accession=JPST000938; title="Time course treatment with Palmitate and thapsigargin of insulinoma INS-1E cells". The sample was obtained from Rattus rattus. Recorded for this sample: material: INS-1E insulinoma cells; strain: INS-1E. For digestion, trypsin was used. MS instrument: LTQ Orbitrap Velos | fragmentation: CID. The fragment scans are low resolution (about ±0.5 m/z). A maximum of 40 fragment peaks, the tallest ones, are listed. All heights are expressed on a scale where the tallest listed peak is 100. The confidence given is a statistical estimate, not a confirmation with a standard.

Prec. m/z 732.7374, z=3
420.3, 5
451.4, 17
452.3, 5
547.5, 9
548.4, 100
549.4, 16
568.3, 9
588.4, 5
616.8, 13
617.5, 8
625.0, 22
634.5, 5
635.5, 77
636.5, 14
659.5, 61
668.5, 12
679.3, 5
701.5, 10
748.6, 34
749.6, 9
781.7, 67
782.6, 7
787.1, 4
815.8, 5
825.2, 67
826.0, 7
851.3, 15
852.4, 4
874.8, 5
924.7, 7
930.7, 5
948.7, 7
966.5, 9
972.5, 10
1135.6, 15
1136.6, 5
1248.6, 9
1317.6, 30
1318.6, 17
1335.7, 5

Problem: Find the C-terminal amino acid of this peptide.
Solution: The residue is lysine (K).

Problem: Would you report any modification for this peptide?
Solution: Yes, it carries an iTRAQ 8-plex tag on the N-terminus, oxidation on M1 and an iTRAQ 8-plex tag on K13.

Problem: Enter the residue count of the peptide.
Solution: Residue count: 13.

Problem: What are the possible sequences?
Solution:
1. (+304.21)-M(+15.99)IYEDYISILSPK(+304.21) [firm, 99%]

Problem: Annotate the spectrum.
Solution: 451.4 -> y1+, 452.3 -> b1+, 547.5 -> b2-H2O+, 548.4 -> y2+, 549.4 -> y2+ 13C, 568.3 -> b6++, 617.5 -> y3-H2O+, 625.0 -> b7++, 635.5 -> y3+, 636.5 -> y3+ 13C, 659.5 -> b8-H2O++, 668.5 -> b8++, 748.6 -> y4+, 749.6 -> y4+ 13C, 781.7 -> b10++, 825.2 -> b11++, 930.7 -> y6-H2O+, 948.7 -> y6+, 972.5 -> b5+, 1135.6 -> b6+, 1136.6 -> b6+ 13C, 1248.6 -> b7+, 1317.6 -> b8-H2O+, 1318.6 -> b8-H2O+ 13C, 1335.7 -> b8+

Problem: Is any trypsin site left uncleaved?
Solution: There are none.

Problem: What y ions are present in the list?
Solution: y1, y2, y3, y4 and y6.

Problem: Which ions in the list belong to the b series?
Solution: b1, b5, b6, b7, b8, b10 and b11.